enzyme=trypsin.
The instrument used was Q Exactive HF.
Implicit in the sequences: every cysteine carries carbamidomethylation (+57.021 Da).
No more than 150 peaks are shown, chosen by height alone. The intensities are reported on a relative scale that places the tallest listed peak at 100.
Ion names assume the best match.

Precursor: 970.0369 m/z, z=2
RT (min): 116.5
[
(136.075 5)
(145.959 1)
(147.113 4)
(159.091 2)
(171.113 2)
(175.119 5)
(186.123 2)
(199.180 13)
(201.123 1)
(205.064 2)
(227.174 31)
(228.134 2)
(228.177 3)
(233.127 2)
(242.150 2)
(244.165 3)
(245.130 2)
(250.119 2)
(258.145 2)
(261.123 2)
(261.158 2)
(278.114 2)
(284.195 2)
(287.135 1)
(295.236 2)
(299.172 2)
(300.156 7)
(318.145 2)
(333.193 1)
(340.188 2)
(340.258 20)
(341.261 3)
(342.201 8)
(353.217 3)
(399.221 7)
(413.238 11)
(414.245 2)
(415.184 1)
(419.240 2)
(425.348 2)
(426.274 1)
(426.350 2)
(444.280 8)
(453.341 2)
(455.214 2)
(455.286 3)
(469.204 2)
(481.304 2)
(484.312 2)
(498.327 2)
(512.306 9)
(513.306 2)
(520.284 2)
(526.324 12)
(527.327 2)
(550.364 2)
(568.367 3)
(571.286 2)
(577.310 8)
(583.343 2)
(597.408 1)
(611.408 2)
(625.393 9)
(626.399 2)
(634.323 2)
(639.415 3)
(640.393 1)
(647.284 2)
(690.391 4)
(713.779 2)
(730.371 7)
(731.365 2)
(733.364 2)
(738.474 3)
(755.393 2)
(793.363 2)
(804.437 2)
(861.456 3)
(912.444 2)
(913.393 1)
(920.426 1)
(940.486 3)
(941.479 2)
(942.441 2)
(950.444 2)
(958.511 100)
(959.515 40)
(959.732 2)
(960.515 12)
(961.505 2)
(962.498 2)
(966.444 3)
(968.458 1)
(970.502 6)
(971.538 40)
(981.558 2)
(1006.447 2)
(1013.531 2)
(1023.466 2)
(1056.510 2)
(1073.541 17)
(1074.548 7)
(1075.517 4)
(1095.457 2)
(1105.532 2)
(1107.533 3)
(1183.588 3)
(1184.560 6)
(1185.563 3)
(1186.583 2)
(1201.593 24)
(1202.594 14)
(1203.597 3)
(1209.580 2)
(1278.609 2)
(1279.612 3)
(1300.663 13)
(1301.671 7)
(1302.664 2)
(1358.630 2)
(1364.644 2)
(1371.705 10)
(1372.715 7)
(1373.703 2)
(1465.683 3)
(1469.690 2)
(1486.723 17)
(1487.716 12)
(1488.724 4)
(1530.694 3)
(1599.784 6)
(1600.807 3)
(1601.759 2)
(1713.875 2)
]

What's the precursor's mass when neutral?
That works out to 1938.059 Da: (m/z − 1.00728) × 2.

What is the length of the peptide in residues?
Its length is 18 residues.

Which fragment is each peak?
  175.119 y1 +R
  419.240 y3 +MI
  520.284 y4 +T
  577.310 y5 +G
  690.391 y6 +L
  804.437 y7 +N
  861.456 y8 +G
  958.511 y9 +P
  1073.541 y10 +D
  1201.593 y11 +Q
  1300.663 y12 +V
  1371.705 y13 +A
  1486.723 y14 +D
  227.174 b2 +LL
  340.258 b3 +L
  453.341 b4 +I
  568.367 b5 +D
  738.474 b7 +AV
  981.558 b9 +QD
  1056.510 y10-NH3
  1183.588 y11-H2O
  1184.560 y11-NH3
  1469.690 y14-NH3
  550.364 b5-H2O
  199.180 a2
  425.348 a4
  171.113 internal AV
  228.134 internal VQ
  245.130 internal MI
  299.172 internal AVQ
  300.156 internal IDA
  342.201 internal LID
  399.221 internal IDAV
  413.238 internal LIDA
  455.286 internal LLID
  228.177 b2 13C
  341.261 b3 13C
  414.245 internal LIDA 13C
  959.515 y9 13C
  960.515 y9 13C2
  1074.548 y10 13C
  1185.563 y11-NH3 13C
  1202.594 y11 13C
  1203.597 y11 13C2
  1301.671 y12 13C
  1302.664 y12 13C2
  1372.715 y13 13C
  1487.716 y14 13C
  1488.724 y14 13C2

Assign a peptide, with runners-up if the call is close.
1. LLLIDAVQDPGNLGTMIR	0.99